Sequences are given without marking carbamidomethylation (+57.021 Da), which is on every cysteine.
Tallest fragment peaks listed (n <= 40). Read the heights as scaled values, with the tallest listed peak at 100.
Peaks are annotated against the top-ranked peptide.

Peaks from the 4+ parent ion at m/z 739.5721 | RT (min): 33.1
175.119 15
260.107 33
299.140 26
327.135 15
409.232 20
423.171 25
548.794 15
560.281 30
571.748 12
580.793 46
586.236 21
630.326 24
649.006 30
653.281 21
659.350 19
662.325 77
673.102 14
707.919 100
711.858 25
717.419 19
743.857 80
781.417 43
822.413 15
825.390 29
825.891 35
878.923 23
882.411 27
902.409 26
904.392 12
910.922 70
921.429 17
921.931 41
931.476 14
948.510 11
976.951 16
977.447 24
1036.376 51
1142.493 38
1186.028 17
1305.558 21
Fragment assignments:
175.119 → y(1) +R
409.232 → y(3) +PH
781.417 → y(6) +PM[Oxidation]K
580.793 → y(10)^2
662.325 → y(11)^2 +Y
743.857 → y(12)^2 +Y
825.390 → y(13)^2 +Y
882.411 → y(14)^2 +N
910.922 → y(15)^2 +G
260.107 → b(2) +VC
423.171 → b(3) +Y
586.236 → b(4) +Y
1036.376 → b(8)
717.419 → y(6)-CH4SO
548.794 → y(10)-CH4SO^2
630.326 → y(11)-CH4SO^2
711.858 → y(12)-CH4SO^2
878.923 → y(15)-CH4SO^2
902.409 → y(15)-NH3^2
299.140 → internal YY-CO
327.135 → internal YY
825.891 → y(13)^2+i
Top hit: VCYYYDGDVGNYYYGQGHPM[Oxidation]KPHR
ID confidence: high, 99%
Next best: none found
Mods: oxidation on M20 | Molecular formula: C133H179N35O39S2 | Precursor mass error: +1.8 ppm | Bond coverage: 13 of 23 | Source protein: Histone deacetylase 1 (HDAC1, Q13547) | Taxon: Homo sapiens | Observed mass: 2954.259 Da | Residues whose order the peaks leave open: V1-C2, Y5-D8, G15-H18, P19-K21, P22-H23

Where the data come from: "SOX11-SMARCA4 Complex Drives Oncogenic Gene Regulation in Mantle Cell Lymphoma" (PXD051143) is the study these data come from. The analysed material came from Homo sapiens. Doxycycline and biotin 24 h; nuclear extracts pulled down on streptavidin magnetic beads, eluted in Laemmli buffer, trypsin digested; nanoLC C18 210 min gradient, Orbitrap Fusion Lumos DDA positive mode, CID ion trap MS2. The protease here was trypsin. Fragment spectra were generated by HCD and measured on Orbitrap Fusion Lumos.